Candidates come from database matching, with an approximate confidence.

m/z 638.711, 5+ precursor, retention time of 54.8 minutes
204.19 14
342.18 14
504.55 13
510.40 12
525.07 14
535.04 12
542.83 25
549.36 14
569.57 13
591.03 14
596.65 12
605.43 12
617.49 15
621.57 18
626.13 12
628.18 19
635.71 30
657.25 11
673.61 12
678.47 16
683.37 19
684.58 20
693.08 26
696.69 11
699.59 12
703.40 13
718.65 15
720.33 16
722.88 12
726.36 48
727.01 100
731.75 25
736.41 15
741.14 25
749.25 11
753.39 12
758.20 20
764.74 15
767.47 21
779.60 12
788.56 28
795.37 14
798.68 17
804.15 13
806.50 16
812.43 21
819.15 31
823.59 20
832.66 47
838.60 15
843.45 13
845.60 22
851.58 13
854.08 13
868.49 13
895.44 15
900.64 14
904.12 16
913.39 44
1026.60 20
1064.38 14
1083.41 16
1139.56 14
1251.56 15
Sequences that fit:
1) C[Carbamidomethyl]ASC[Carbamidomethyl]PYRGMPAFKPGEKILLTENNLHDA	99%
Mods: carbamidomethylation on C1 and carbamidomethylation on C4
Elemental formula: C138H217N39O42S3
Calculated monoisotopic mass: 3188.5205 Da
Organism: Pogona vitticeps
Measured neutral mass: 3188.519 Da
Residues whose order the peaks leave open: C1-R7, G8-M9, F12-K13, P14-I18, T21-E22, N23-L25, H26-A28
Interpreted peaks:
204.19	a2
342.18	y3
591.03	b10^2
683.37	y6
684.58	b18^3
703.40	y19^3
795.37	y7-17
812.43	y7 or b14^2
832.66	y15^2
895.44	b7
913.39	y8
1026.60	y9
1083.41	b9
1139.56	y10
1251.56	b11

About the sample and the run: The sample derives from Pogona vitticeps. Tissue homogenized in RIPA buffer with protease inhibitors, trypsin digestion, nanoLC C18 60 min gradient, Orbitrap Fusion Lumos positive DDA, HCD with ion-trap MS2, label-free quantification, Mascot search. The sample was digested using trypsin. Data were collected on Orbitrap Fusion Lumos. Expect fragment mass errors of up to 0.5 m/z.